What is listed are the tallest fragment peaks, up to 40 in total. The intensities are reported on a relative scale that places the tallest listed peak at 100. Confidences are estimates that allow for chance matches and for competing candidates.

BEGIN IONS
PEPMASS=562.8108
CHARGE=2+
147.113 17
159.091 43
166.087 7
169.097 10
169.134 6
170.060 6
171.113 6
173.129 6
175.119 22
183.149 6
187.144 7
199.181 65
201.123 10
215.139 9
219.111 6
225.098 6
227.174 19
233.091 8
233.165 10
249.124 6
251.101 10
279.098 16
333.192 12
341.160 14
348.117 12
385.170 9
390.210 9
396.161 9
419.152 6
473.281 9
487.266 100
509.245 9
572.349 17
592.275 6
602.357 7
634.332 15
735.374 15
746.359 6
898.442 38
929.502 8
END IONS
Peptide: LLYTFPGWK - 99%
Mods: none
Molecular formula: C58H81N11O12
Calculated monoisotopic mass: 1123.6066 Da
Error: +0.4 ppm
Intensity explained: 60%
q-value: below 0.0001
Taxon: Homo sapiens
Interpreted peaks: 147.113 is y1, 333.192 is y2, 390.210 is y3, 487.266 is y4, 634.332 is y5, 735.374 is y6, 898.442 is y7, 227.174 is b2, 473.281 is b4-H2O, 199.181 is a2, 249.124 is internal-TF, 341.160 is internal-PGW, 159.091 is imm. W

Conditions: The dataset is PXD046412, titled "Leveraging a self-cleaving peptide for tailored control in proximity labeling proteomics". The sample was sourced from Homo sapiens. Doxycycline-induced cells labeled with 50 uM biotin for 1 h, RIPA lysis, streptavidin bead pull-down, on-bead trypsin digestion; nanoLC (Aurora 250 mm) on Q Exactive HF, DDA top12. The sample: material: cells; extract: streptavidin pull-down of biotinylated proteins. Enzyme used for proteolysis: trypsin. The experiment used Q Exactive HF as its mass spectrometer. Fragment peaks have been charge-reduced to 1+ wherever their charge could be determined.